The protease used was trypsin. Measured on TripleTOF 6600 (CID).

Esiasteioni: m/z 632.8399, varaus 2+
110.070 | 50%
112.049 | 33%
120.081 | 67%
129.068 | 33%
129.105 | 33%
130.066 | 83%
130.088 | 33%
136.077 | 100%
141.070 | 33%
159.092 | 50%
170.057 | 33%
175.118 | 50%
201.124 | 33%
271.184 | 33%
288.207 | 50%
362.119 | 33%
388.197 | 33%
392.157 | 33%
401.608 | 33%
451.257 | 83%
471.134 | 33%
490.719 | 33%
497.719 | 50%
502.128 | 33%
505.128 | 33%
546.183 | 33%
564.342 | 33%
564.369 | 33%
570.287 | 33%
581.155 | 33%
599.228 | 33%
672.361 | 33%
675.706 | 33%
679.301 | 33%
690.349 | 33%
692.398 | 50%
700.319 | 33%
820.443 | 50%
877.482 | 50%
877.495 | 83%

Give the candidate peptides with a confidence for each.
[Gln->pyro-Glu]-QYLGQQLYLR (prob. 0.99)

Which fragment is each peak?
  175.12 y1
  288.21 y2
  451.26 y3
  564.34 y4
  692.40 y5
  820.44 y6
  877.50 y7
  388.20 b3
  271.18 y2-NH3
  136.08 immonium Y

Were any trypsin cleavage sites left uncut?
No, none.